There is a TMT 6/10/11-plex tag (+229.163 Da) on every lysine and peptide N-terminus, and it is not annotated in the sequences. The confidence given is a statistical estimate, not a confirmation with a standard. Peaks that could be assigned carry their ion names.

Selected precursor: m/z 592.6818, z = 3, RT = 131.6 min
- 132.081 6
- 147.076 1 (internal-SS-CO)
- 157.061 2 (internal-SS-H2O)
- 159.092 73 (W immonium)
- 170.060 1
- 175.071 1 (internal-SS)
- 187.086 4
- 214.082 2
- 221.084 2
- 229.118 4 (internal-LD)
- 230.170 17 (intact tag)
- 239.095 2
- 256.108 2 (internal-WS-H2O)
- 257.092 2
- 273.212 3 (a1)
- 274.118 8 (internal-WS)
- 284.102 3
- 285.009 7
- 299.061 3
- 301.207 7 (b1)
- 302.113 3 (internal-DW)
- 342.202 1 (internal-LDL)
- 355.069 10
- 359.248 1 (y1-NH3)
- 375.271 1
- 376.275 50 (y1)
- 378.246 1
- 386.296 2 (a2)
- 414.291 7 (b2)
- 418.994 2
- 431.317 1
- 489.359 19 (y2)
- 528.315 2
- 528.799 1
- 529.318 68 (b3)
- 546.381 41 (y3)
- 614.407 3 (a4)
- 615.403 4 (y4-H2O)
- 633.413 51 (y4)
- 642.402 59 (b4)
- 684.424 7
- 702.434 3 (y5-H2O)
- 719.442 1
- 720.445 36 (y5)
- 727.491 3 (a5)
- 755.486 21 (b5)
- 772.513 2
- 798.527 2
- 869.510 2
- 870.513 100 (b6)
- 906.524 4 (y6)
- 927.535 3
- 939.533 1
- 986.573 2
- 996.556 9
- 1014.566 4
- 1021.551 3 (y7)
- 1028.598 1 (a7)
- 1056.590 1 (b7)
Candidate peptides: {"ALDLLDWSSGLK": "high, 99%"}
Formula: C76[13C]8H136N16[15N]2O23; Precursor error: +0.1 ppm; Matched intensity: 88%; From protein: GH05617p (Dmel\CG5783, Q9VJ98); Residues: 89-100

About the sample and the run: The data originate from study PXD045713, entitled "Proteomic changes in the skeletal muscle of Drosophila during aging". Sampled organism(s): Drosophila melanogaster. Conditions of this sample: run type: fraction series; strain: w1118; material: thorax (skeletal muscle), male; mixed conditions: age 1 week and 8 weeks; fraction: 8. Protease for the digest: trypsin. The instrument was Orbitrap Fusion, and the fragmentation method was HCD.